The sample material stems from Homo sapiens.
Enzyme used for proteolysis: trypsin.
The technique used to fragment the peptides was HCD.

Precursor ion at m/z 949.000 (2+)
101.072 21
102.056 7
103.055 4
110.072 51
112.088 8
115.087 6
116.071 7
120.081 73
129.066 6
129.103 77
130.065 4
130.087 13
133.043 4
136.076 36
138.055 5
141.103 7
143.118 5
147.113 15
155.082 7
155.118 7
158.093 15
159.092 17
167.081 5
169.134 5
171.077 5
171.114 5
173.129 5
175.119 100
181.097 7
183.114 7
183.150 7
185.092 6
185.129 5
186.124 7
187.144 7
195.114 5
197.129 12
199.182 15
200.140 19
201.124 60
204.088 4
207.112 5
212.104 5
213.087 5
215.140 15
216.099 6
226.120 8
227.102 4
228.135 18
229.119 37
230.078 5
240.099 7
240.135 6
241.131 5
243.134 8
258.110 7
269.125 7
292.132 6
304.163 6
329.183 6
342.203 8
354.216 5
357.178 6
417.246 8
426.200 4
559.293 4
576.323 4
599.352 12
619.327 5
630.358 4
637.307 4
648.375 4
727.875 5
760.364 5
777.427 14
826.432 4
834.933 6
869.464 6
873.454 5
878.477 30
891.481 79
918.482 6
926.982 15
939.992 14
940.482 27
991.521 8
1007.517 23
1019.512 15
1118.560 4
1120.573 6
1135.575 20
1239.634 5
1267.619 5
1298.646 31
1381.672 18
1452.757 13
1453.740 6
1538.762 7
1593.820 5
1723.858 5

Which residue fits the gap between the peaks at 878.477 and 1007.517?
The match is glutamate (E): gap 129.040, residue mass 129.043.

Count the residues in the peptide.
A total of 15 residues.

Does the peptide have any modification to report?
No modifications to list.

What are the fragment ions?
mz,ion
175.12,y1
891.48,y14^2
120.08,immonium F
201.12,a2
229.12,b2
136.08,immonium Y
1298.65,y10
878.48,y7
940.48,prec-NH3^2
1007.52,y8
101.07,immonium Q
1135.58,y9
1381.67,b11
1019.51,b8
158.09,y1-NH3
215.14,IT internal
939.99,prec-H2O^2
777.43,y6
197.13,IT-H2O internal
599.35,b5
112.09,immonium R-NH3
342.20,b3
991.52,a8
243.13,IE internal
417.25,y3
187.14,IT-CO internal
258.11,QE internal
1538.76,y12-NH3
240.10,QE-H2O internal
102.06,immonium E
834.93,y13^2
304.16,y2
1120.57,b9
1593.82,b13
727.88,y11^2
873.45,b7-NH3
630.36,y5
559.29,y9-H2O^2
826.43,y13-NH3^2
1118.56,y9-NH3

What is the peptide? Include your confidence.
DIITRYQETFNVIER
Confidence: probable

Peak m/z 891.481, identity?
The signal at m/z 891.481 is annotated y14^2: the last 14 residues (IITRYQETFNVIER), charge 2+.